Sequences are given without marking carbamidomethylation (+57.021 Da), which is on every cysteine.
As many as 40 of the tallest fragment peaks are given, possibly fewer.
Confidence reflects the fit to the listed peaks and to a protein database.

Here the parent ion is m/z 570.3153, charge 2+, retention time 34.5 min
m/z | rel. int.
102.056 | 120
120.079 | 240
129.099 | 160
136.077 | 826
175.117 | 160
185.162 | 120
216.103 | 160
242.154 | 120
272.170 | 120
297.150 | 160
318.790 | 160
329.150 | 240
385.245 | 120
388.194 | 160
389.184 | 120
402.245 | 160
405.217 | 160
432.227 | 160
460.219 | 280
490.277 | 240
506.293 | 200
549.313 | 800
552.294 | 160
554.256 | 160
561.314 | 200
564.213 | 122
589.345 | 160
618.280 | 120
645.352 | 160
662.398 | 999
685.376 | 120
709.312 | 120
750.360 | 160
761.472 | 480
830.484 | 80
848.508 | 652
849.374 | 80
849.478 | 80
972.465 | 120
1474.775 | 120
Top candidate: AGYSVIFLNR
Probability: 0.99
Close rivals: nothing close
Formula: C53H82N14O14
Theoretical neutral mass: 1138.6135 Da
Precursor mass error: +2.2 ppm
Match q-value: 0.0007
Protein: Phosphopantothenate--cysteine ligase (CEY00_Acc12209, A0A2R6QYK1)
Observed mass: 1138.616 Da
Residues the ladder does not order: A1-G2, L8-N9
Assigned peaks: 175.117 y(1); 402.245 y(3); 549.313 y(4); 662.398 y(5); 761.472 y(6); 848.508 y(7); 506.293 y(8)++; 830.484 y(7)-H2O; 460.219 b(5)-H2O; 561.314 precursor-H2O++; 120.079 imm(F); 136.077 imm(Y)

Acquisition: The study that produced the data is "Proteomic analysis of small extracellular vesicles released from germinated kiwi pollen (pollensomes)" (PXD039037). Taxonomy: Actinidia chinensis. Sample details: material: extracellular vesicles from pollen; treatment: germinated pollen; medium: germination medium (10% sucrose, boric acid, calcium nitrate). Proteolysis: trypsin. The experiment used TripleTOF 6600 as its mass spectrometer.